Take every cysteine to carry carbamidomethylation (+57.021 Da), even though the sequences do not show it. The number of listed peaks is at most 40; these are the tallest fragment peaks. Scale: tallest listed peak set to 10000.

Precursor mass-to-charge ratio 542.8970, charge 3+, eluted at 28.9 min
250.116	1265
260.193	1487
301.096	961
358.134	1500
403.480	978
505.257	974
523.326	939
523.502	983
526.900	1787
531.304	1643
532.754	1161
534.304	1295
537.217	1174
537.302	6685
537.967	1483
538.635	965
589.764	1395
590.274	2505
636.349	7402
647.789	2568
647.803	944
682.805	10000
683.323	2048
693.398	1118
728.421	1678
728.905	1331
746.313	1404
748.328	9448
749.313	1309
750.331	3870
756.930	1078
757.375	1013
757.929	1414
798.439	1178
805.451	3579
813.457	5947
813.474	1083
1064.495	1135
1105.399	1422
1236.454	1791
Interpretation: MMADNADKMDEDLK
Confidence: strong, 90%
Theoretical neutral mass: 1625.6735 Da
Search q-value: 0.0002
Protein: Chaperone protein DnaK (dnaK, A0ABY6HR90)
Protein positions: 535-548
Organism: Candidatus Lokiarchaeum
Explained peaks:
260.193 y2
532.754 y9^2
537.217 prec-NH3^3
589.764 y10^2
682.805 y12^2
748.328 y13^2
750.331 y6
1064.495 y9
1105.399 b10-H2O

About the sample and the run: The sample material stems from Candidatus Lokiarchaeum ossiferum. Proteins were subjected to digestion with trypsin. Instrument of acquisition: timsTOF HT.